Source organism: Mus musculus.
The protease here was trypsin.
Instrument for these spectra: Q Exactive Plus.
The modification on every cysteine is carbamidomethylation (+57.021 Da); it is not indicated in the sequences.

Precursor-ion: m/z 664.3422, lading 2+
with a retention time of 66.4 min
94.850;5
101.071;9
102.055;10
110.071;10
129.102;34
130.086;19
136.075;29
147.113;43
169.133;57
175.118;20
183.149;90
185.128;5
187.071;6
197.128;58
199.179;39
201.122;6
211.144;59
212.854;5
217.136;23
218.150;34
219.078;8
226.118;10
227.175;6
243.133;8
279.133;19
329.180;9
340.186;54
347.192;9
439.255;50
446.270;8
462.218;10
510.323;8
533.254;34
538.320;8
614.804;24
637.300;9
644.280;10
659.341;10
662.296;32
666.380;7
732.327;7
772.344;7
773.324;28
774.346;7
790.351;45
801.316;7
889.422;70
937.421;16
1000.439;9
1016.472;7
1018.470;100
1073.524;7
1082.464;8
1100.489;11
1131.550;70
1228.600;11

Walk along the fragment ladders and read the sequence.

The precursor appears at m/z 664.3422 with charge 2+; its neutral mass is 1326.670 Da.

y series from the C-terminal end, starting value H2O + H+ (19.018):
y1 147.113: +128.095 = K
y2 218.150: +71.037 = A
y3 347.192: +129.042 = E
y4 462.218: +115.026 = D
y5 533.254: +71.036 = A
y6 662.296: +129.042 = E
y7 790.351: +128.055 = Q
y8 889.422: +99.071 = V
y9 1018.470: +129.048 = E
y10 1131.550: +113.080 = L/I
y11 1228.600: +97.050 = P
From the last y ion to the whole peptide (MH+): 99.08 = V

For the b series, read from the N-terminus and start from a proton (1.007):
b2 197.128: +196.121 = a gap (could be P + V, in either order)
b4 439.255: +242.127 = a gap (could be E + L/I, or K + N, in either order)
b5 538.320: +99.065 = V
b6 666.380: +128.060 = Q

The matched peptide reads VPLEVQEADEAK and has a calculated mass of 1326.667 Da. The mass differences alone cannot distinguish L from I.

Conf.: near certain, 99%
Assigned peaks: 101.071 immonium Q, 102.055 immonium E, 129.102 y1-H2O+, 130.086 y1-NH3+, 147.113 y1+, 169.133 a2+, 183.149 internal PL-CO, 187.071 internal AD, 197.128 b2+, 201.122 y2-NH3+, 211.144 internal PL, 218.150 y2+, 243.133 internal LE, 329.180 y3-H2O+, 340.186 internal PLE, 347.192 y3+, 439.255 b4+, 462.218 y4+, 533.254 y5+, 538.320 b5+, 614.804 y11++, 644.280 y6-H2O+, 662.296 y6+, 666.380 b6+, 772.344 y7-H2O+, 773.324 y7-NH3+, 790.351 y7+, 889.422 y8+, 1018.470 y9+, 1131.550 y10+, 1228.600 y11+